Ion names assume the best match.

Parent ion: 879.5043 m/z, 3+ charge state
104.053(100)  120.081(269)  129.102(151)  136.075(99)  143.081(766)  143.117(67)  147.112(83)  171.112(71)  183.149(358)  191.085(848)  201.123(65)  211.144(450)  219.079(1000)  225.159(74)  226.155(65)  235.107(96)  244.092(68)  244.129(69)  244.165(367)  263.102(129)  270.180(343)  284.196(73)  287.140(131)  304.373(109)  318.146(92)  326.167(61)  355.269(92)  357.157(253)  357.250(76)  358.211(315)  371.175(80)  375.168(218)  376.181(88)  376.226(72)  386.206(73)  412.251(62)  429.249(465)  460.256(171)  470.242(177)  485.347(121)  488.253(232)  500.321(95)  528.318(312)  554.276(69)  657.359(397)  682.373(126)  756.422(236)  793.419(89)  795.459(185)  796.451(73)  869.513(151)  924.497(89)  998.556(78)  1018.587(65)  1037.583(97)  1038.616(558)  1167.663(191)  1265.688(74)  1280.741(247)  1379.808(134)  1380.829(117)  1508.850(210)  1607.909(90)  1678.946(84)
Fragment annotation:
147.112: y1
244.165: y2
357.250: y3
485.347: y4
1038.616: y9
1167.663: y10
1280.741: y11
1379.808: y12
1508.850: y13
1607.909: y14
1678.946: y15
1018.587: y18(2+)
219.079: b2
318.146: b3
375.168: b4
488.253: b5
129.102: y1-H2O
226.155: y2-H2O
795.459: y14-H2O(2+)
357.157: b4-H2O
470.242: b5-H2O
191.085: a2
460.256: a5
143.117: int. GL-CO
171.112: int. GL
183.149: int. IP-CO
211.144: int. IP
244.129: int. DK
270.180: int. VGL
284.196: int. GLI
326.167: int. PEV
358.211: int. PLF
429.249: int. PLFA
528.318: int. PLFAV
554.276: int. PEVLD
657.359: int. PLFAVE
682.373: int. PEVLDK
104.053: imm(M)
120.081: imm(F)
Best match: SMVGLIPLFAVEVLEPEVLDKLPK
Probability correct: 0.99
Alternatives: n/a
Modified residues: none
Molecular formula: C124H206N26O34S
Precursor error: +0.0 ppm
Intensity explained: 75%
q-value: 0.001
Protein match: Glucosidase (PCOR1329_LOCUS44619, A0ABN9U2J4)
Protein positions: 122-145
Observed mass: 2635.491 Da

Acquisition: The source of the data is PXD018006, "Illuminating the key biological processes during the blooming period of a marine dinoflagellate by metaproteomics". The biological material was derived from Prorocentrum donghaiense. Experimental condition: material: cells (field phytoplankton); setting: coastal sea, dinoflagellate bloom area; extract: tryptic peptides, high-pH reversed-phase fraction. The protein sample was treated with trypsin for digestion. Fragment spectra were generated by HCD and measured on Q Exactive HF.